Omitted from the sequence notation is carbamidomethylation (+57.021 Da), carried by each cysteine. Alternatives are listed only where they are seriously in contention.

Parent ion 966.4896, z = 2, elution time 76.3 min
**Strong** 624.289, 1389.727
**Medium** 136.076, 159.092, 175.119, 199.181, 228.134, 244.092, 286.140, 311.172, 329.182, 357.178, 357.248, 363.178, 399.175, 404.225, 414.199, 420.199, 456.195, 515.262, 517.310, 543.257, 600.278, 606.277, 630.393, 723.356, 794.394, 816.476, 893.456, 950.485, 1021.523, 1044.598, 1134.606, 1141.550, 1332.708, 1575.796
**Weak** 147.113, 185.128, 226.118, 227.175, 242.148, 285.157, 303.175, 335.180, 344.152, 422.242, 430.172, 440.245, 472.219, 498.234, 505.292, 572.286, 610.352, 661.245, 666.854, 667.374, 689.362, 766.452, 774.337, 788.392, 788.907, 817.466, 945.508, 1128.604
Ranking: {"ADGLWGPTLAGVAVPAGHGW": 0.99}
Mods: none
Calculated mass: 1930.9690 Da
Mass error: -2.2 ppm
Backbone bonds with an ion: 13 of 19
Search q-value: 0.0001
Source protein: Uncharacterized protein (PSYICH_LOCUS8536, A0A9P0GAJ5)
Position in protein: 124-143
Observed mass: 1930.965 Da
Order not fixed by the main ion series: A1-G3, P7-T8, P15-A16, H18-W20
Fragment matches: imm(W) 159.092, int. LA 185.128, int. PAG 226.118, int. AGV 228.134, int. LAG 242.148, b3 244.092, int. DGL 286.140, a4 329.182, b4 357.178, int. PAGH 363.178, y3 399.175, int. PAGHG 420.199, y4 456.195, int. DGLW 472.219, a5 515.262, b5 543.257, a6 572.286, b6 600.278, y6 624.289, y14²⁺ 666.854, y7 723.356, y8 794.394, y9 893.456, y10 950.485, y11 1021.523, y12 1134.606, y14 1332.708, y15 1389.727, y16 1575.796

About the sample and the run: Organism(s): Psylliodes chrysocephalus. Sample conditions: material: whole body, adult females (pool of 4). The proteins were cleaved with trypsin. Note that the data were acquired on Q Exactive with HCD fragmentation.